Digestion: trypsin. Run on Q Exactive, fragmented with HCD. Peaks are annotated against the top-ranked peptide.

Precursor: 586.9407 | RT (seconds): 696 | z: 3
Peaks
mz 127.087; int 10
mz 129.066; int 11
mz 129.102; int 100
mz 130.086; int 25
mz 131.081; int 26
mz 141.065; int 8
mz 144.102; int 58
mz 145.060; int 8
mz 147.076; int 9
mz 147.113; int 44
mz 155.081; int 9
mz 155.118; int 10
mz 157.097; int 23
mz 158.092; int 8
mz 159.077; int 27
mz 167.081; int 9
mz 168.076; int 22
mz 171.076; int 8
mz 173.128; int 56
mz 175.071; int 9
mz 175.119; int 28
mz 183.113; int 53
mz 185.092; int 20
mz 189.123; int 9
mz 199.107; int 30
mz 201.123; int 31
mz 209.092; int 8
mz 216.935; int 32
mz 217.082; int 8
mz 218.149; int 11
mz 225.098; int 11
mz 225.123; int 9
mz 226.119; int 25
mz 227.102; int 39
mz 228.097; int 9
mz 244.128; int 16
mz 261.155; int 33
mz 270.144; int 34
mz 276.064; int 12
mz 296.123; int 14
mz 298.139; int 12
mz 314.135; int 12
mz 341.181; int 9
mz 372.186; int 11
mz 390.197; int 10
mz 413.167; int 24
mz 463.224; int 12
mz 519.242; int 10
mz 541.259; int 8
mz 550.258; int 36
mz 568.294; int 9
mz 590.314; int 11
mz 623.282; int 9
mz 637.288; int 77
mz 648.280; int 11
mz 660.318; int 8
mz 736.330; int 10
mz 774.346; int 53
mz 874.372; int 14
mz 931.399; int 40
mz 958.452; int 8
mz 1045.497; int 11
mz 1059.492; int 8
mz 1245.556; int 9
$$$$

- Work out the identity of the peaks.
  147.113 -> y1 +K, 261.155 -> y2 +N, 131.081 -> y2²⁺, 390.197 -> y3 +E, 519.242 -> y4 +E, 648.280 -> y5 +E, 874.372 -> y7 +PE, 931.399 -> y8 +G, 1059.492 -> y9 +K, 1245.556 -> y11 +AD, 623.282 -> y11²⁺, 736.330 -> y13²⁺ +PE, 201.123 -> b2 +LS, 129.102 -> y1-H2O, 130.086 -> y1-NH3, 244.128 -> y2-NH3, 372.186 -> y3-H2O, 183.113 -> b2-H2O, 270.144 -> b3-H2O, 173.128 -> a2, 296.123 -> internal SPE-H2O, 298.139 -> internal PEA, 314.135 -> internal SPE, 413.167 -> internal PEAD, 541.259 -> internal PEADK

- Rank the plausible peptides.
  LSSPEADKGPEEEENK
Match probability: 0.99
Other contenders: none in contention

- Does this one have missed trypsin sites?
  The number of missed sites is 1: after K8.

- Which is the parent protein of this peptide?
  Homeobox protein NANOG (Nanog, Q80Z64), residues 76 to 91 (other genes whose proteins hold it: 2).

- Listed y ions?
  y1, y2, y3, y4, y5, y7, y8, y9, y11 and y13.

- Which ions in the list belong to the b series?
  b2.